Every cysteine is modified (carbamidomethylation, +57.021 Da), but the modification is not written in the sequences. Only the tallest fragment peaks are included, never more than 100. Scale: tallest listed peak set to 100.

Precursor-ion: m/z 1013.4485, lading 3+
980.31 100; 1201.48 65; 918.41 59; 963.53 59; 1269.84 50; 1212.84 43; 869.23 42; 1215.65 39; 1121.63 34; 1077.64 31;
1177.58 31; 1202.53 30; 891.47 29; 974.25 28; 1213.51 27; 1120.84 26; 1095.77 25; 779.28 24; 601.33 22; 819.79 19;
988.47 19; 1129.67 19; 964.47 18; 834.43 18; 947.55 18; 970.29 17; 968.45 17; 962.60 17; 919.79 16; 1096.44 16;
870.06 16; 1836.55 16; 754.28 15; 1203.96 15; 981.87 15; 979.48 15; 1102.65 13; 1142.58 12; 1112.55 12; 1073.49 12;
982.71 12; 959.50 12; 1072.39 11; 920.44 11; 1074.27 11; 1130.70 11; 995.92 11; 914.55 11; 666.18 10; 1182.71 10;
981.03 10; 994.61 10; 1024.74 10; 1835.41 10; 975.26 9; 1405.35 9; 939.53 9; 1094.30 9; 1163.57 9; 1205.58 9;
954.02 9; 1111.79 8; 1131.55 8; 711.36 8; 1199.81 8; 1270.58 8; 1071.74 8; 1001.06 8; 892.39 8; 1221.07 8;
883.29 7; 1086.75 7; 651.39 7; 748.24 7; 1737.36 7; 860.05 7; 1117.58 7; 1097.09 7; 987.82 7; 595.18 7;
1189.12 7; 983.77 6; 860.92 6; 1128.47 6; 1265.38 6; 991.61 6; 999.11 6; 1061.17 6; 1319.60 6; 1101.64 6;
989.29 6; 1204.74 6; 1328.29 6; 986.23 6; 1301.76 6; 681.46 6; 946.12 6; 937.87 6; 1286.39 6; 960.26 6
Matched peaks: y7+ at 779.28 | y17++ at 919.79 | y18++ +S at 963.53 | y20++ +DI at 1077.64 | y22++ +LS at 1177.58 | y24++ +IA at 1269.84 | y27++ +GDV at 1405.35 | y28+++ +V at 970.29 | b11+ at 1112.55 | b12+ +S at 1199.81 | y7-H3PO4+ at 681.46 | y18-H3PO4++ at 914.55 | y22-H3PO4++ at 1128.47 | b23-H3PO4++ at 1129.67 | b19++ or y26+++ at 918.41 | y21++ or b22-H2O++ at 1120.84 | y23++ or b24-H3PO4++ at 1212.84 | p-H3PO4+++ at 980.31
Assignment: EVGDVIALSDISPSGAADHS[Phospho]QEPS[Phospho]PVGSR selected as M+1
Chance of being right: 0.30
Other candidates: EVGDVIALSDISPS[Phospho]GAADHSQEPS[Phospho]PVGSR selected as M+1 [0.25]; EVGDVIALSDISPSGAADHS[Phospho]QEPSPVGS[Phospho]R selected as M+1 [0.10]; EVGDVIALSDISPS[Phospho]GAADHSQEPSPVGS[Phospho]R selected as M+1 [0.10]
Neutral mass: 3037.324 Da (M+1 peak)

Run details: The sample analysed here came from Mus musculus. Part of a tissue atlas of mouse protein expression and phosphorylation across nine tissues. These runs hold brain protein expression profiled by GeLC-MS, with 12 gel slices, and testis phosphoproteome profiled by SCX fractionation and IMAC enrichment, with 12 fractions each injected twice. The sample: run type: fraction series; material: testis; extract: phosphopeptides, SCX-IMAC enrichment; fraction: 3. Digestion of the proteins employed trypsin. Which instrument and fragmentation? LTQ Orbitrap and CID. The fragment scans are low resolution (about ±0.5 m/z).